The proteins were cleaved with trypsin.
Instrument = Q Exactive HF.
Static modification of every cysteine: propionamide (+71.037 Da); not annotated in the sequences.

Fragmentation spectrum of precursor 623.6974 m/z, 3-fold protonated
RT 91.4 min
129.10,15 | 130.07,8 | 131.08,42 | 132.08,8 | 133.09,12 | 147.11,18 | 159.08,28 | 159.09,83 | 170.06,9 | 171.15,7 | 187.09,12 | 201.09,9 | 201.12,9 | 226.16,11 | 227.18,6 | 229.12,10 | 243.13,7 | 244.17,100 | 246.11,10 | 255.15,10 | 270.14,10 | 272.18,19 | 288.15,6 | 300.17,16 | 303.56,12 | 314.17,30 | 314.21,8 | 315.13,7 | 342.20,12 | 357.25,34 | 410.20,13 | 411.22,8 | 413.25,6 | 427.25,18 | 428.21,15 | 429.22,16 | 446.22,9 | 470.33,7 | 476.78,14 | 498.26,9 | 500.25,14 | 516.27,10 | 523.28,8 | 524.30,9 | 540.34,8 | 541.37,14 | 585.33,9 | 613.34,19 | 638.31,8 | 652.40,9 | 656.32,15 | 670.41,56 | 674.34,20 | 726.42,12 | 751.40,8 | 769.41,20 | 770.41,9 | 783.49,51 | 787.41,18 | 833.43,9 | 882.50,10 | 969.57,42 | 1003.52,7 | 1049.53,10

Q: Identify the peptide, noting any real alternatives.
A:
* SASSLLDLIWLEAILPK (0.99)

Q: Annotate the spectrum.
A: 147.11 y1 | 244.17 y2 | 357.25 y3 | 470.33 y4 | 541.37 y5 | 670.41 y6 | 783.49 y7 | 969.57 y8 | 159.08 b2 | 246.11 b3 | 446.22 b5 | 674.34 b7 | 787.41 b8 | 129.10 y1-H2O | 226.16 y2-H2O | 652.40 y6-H2O | 476.78 y8-NH3++ | 315.13 b4-H2O | 428.21 b5-H2O | 656.32 b7-H2O | 769.41 b8-H2O | 882.50 b9-H2O | 131.08 a2 | 201.09 internal-EA | 201.12 internal-SL | 227.18 internal-LL | 229.12 internal-LD | 243.13 internal-LE | 270.14 internal-SSL-H2O | 272.18 internal-IW-CO | 288.15 internal-SSL | 300.17 internal-IW | 314.17 internal-LEA | 314.21 internal-SLL | 342.20 internal-LLD | 413.25 internal-LIW | 427.25 internal-LEAI | 500.25 internal-WLEA | 159.09 immonium W

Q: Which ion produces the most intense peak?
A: At m/z 244.17: y2, corresponding to the last 2 residues (PK), charge 1+.

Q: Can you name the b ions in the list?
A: b2, b3, b5, b7 and b8.